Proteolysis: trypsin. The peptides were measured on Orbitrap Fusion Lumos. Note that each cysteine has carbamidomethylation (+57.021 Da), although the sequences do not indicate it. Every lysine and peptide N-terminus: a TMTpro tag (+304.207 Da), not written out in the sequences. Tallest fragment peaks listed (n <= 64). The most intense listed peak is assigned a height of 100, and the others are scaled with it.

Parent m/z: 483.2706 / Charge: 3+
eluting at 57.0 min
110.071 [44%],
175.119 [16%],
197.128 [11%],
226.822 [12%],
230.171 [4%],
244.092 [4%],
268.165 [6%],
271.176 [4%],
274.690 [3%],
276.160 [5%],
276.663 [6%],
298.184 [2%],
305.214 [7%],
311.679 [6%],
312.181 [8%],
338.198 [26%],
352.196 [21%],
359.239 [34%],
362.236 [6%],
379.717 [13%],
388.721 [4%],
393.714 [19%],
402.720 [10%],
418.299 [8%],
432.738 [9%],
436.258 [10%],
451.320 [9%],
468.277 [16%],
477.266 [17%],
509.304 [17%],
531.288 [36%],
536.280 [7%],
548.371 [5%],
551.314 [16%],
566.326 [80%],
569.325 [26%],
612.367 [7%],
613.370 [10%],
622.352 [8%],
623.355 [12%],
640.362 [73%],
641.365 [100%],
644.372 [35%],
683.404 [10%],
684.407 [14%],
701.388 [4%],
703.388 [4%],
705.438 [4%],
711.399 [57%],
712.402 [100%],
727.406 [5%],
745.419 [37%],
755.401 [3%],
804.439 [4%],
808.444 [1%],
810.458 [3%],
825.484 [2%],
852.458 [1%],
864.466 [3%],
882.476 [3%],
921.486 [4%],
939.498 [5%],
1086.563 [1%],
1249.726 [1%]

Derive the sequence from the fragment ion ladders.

Neutral mass 1446.790 Da (precursor m/z 483.2706, 3+).

y fragments, read from the C-terminus, starting with one water and one proton (19.018):
y1 175.119: +156.101 = R
y3 359.239: +184.120 = a gap (could be A + L/I, in either order)
y5 531.288: +172.049 = a gap (could be D + G, in either order)
y6 644.372: +113.084 = L/I
y7 745.419: +101.047 = T
y8 882.476: +137.057 = H
y9 939.498: +57.022 = G
y10 1086.563: +147.065 = F
Intact peptide (MH+) less the final y ion: 361.23 = G with the terminal +304.21

Start at 1.007 (a proton) and follow the b series from the N-terminus:
b1 362.236: +361.229 = G with the terminal +304.21
b2 509.304: +147.068 = F
b3 566.326: +57.022 = G
b4 703.388: +137.062 = H
b5 804.439: +101.051 = T

From these steps alone: GFGHTL(172.049 Da)(184.120 Da)R. Any L could be I.

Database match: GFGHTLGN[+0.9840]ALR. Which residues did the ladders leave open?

172.049: GN[+0.9840], 172.048 by calculation
184.120: AL, 184.121 by calculation
Its calculated mass is 1446.790 Da, and the precursor gives 1446.790.

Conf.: near certain
Ions assigned: y1 +R at 175.119 | y3 +AL at 359.239 | y5 +GN[+0.9840] at 531.288 | y6 +L at 644.372 | y7 +T at 745.419 | y8 +H at 882.476 | y9 +G at 939.498 | y10 +F at 1086.563 | b1 +G at 362.236 | b2 +F at 509.304 | b3 +G at 566.326 | b4 +H at 703.388 | b4++ at 352.196 | b5 +T at 804.439 | b5++ at 402.720 | y2-NH3 at 271.176 | y7-H2O at 727.406 | y8-H2O at 864.466 | y8-H2O++ at 432.738 | y9-H2O at 921.486 | b5-H2O++ at 393.714 | b8-H2O++ at 536.280 | precursor-H2O+++ at 477.266 | internal GN[+0.9840]A at 244.092 | immonium H at 110.071 | cleaved tag at 305.214